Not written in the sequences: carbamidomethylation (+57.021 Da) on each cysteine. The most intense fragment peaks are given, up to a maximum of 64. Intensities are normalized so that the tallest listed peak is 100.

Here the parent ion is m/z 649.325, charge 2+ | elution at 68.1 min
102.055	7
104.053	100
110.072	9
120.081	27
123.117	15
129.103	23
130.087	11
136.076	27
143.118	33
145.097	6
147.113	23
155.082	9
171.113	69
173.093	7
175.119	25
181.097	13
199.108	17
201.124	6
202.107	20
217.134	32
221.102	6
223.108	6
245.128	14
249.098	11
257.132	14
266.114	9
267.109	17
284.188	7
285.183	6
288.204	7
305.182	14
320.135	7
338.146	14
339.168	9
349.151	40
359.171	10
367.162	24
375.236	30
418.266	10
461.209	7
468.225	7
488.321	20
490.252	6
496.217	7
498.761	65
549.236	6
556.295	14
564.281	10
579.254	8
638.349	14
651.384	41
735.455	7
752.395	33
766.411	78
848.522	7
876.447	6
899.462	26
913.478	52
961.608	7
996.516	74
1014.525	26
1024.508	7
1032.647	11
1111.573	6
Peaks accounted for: y1 (175.119); y2 (288.204); y3 (375.236); y4 (488.321); y5 (651.384); y6 (766.411); y7 (913.478); y8 (1014.525); y9 (1111.573); y9(2+) (556.295); y8-18 (996.516); y8-18(2+) (498.761); b3-18 (266.114); b4-18 (367.162); a1 (102.055); int. GP (155.082); int. PT-28 (171.113); int. PT-18 (181.097); int. PT (199.108); int. IS (201.124); imm(F) (120.081); imm(Y) (136.076)
Proposed sequence: EGPTFDYISIR (confident)
Modified residues: none
Molecular formula: C59H88N14O19
Calculated monoisotopic mass: 1296.6350 Da
Share of listed intensity explained: 50%
Cleavages seen: 9 of 10
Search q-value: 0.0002
Protein match: protein xylosyltransferase (Esi_0041_0152, D8LMY0)
Species: Ectocarpus siliculosus
Order taken from the database: E1-G2
Probable co-eluting peptide: EHALLAFTLGVK (2+), giving y1 (147.113); b2 (267.109); b3 (338.146); y8 (848.522); y9 (961.608); y10 (1032.647)

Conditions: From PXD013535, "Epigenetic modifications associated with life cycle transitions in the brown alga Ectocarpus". Species sampled: Ectocarpus siliculosus. enzyme=trypsin. Mass spectrometer Q Exactive HF-X, fragmentation HCD.